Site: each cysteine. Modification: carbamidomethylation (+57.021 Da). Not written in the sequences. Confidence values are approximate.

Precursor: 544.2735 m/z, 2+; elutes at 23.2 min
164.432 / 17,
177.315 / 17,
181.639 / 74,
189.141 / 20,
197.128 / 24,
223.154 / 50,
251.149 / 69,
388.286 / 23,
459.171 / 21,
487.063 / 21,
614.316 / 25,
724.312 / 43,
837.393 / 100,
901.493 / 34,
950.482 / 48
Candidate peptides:
  HLIFDEADK 90%
Chemical formula: C49H74N12O16
Calculated mass: 1086.5346 Da
Matched intensity: 53%
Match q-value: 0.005
Source protein: ATP-dependent RNA helicase ROK1 (ROK1, P45818)
Location: 276-284
Taxon: Saccharomyces cerevisiae
Observed mass: 1086.532 Da
Fragment ions:
164.432 / 17 (n/a),
177.315 / 17 (n/a),
181.639 / 74 (n/a),
189.141 / 20 (n/a),
197.128 / 24 (n/a),
223.154 / 50 (a2),
251.149 / 69 (b2),
388.286 / 23 (n/a),
459.171 / 21 (n/a),
487.063 / 21 (n/a),
614.316 / 25 (n/a),
724.312 / 43 (y6),
837.393 / 100 (y7),
901.493 / 34 (n/a),
950.482 / 48 (y8)

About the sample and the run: Sample: Saccharomyces cerevisiae. The study asks which proteins, especially retromer cargoes, accumulate in the vacuole when the retromer subunit Vps35 is missing. Vacuoles were isolated from wild-type and vps35 deletion budding yeast grown to stationary phase and compared by label-free proteomics. Sample conditions: strain: BY4741; material: isolated vacuoles; genotype: vps35 deletion; time: stationary phase. Proteolysis: trypsin. The mass spectrometer used was Orbitrap Eclipse, with HCD as the fragmentation method.